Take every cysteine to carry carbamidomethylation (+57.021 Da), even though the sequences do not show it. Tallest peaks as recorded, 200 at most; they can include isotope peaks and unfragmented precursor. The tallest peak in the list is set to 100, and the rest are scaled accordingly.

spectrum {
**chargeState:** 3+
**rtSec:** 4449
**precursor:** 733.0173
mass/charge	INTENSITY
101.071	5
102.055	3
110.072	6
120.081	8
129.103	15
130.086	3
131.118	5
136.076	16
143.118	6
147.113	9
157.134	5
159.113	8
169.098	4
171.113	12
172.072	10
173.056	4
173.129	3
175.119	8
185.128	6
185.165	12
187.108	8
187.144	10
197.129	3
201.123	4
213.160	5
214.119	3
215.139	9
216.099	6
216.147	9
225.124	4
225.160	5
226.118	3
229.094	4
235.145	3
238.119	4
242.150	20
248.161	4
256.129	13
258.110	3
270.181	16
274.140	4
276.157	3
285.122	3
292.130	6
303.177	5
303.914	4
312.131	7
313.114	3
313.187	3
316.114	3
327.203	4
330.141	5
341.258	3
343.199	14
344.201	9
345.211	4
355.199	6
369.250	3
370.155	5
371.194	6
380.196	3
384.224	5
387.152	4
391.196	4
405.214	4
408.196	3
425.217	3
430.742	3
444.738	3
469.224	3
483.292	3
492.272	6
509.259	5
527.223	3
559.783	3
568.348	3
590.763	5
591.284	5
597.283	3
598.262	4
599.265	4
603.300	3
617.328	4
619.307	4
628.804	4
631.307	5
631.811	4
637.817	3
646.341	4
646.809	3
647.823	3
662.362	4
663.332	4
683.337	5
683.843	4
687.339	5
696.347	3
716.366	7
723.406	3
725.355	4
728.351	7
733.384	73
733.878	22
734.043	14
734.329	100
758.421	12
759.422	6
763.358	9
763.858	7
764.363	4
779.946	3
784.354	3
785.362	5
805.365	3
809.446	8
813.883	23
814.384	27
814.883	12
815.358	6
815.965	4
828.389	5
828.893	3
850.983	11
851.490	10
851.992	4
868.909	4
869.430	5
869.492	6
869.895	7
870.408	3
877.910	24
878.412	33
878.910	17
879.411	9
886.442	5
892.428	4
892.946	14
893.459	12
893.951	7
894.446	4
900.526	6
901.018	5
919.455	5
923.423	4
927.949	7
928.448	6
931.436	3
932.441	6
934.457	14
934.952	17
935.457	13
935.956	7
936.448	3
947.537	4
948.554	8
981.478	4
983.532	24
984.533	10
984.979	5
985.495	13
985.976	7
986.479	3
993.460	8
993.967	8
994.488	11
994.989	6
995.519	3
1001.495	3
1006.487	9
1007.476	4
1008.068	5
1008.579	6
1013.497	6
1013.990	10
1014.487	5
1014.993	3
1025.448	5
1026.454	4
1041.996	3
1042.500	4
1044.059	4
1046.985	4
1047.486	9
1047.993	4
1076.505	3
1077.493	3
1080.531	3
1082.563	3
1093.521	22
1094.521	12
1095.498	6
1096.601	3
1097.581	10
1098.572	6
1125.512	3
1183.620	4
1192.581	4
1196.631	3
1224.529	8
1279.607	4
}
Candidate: NGGTLQTCALRPMCIYGER
Est. probability: 99%
Mass error: +2.8 ppm; Share of listed intensity explained: 24%; Order not shown by the fragments: P12-E18
Labelled peaks: y14^2+ isotope at 878.412, y13^2+ isotope at 814.384, y14^2+ at 877.910, y13^2+ at 813.883, y14^2+ 2nd isotope at 878.910, y15^2+ isotope at 934.952, immonium Y at 136.076, y15^2+ at 934.457, y15^2+ 2nd isotope at 935.457, y13^2+ 2nd isotope at 814.883, b2 at 172.072, y17^2+ isotope at 1013.990, y14^2+ 3rd isotope at 879.411, y12^2+ at 763.358, y1 at 175.119, y15^2+ 3rd isotope at 935.956, b4-18 at 312.131, y12^2+ isotope at 763.858, y17^2+ at 1013.497, y17^2+ 2nd isotope at 1014.487, y8 at 1025.448, y11^2+ at 683.337, b4 at 330.141, y16^2+ at 984.979, immonium Q at 101.071, b15-18^2+ at 828.389, y9^2+ at 591.284, y12^2+ 2nd isotope at 764.363, b3 at 229.094, y8 isotope at 1026.454, y14-18^2+ at 868.909, y11^2+ isotope at 683.843, y18^2+ isotope at 1042.500, y18^2+ at 1041.996, immonium E at 102.055, y17^2+ 3rd isotope at 1014.993, y10^2+ at 647.823, b5-18 at 425.217, b15-18^2+ isotope at 828.893, y13-17^2+ at 805.365, b4-17 at 313.114

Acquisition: Organism of origin: Mus musculus. Recorded for this sample: genotype: wild type; health: healthy. Enzyme: trypsin. Data were collected with HCD fragmentation on Q Exactive HF-X.